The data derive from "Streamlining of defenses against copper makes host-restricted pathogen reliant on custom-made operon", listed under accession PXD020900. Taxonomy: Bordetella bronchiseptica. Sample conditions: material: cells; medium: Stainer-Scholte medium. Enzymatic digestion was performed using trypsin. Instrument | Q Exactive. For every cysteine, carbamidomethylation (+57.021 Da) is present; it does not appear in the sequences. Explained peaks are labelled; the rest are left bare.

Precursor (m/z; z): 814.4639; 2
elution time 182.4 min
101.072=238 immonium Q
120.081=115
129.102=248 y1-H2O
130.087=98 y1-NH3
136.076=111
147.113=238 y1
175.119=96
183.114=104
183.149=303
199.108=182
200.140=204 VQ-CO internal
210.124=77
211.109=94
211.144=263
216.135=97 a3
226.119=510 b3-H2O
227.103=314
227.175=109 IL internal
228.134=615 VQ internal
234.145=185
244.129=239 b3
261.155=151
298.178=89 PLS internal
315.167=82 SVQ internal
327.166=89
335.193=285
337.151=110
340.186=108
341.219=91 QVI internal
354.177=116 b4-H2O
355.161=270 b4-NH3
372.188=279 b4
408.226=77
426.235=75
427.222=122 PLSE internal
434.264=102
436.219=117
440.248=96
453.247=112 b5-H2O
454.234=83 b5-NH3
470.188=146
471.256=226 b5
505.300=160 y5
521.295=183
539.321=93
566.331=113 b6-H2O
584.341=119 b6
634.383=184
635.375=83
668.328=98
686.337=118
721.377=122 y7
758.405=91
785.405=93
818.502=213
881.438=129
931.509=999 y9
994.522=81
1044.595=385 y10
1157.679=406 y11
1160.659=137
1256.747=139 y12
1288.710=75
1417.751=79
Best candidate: GSVQVILPLSESTAVK [secure, 99%]
Calculated mass: 1626.9192 Da
Precursor error: -3.7 ppm
Explained intensity: 57%
Bonds covered: 8 of 15
Species: Bordetella bronchiseptica
Measured neutral mass: 1626.913 Da
Stretches of unproven order: G1-V3, P8-L9, S10-E11, S12-V15
Further peaks fit a co-eluting peptide: LPEQDGGIAILSVTSK/2 at m/z 814.45, with 211.14: b2, 234.15: y2, 335.19: y3, 340.19: b3, 434.26: y4, 521.30: y5, 634.38: y6, 818.50: y8, 881.44: b9, 994.52: b10, 1160.66: y12, 1288.71: y13, 1417.75: y14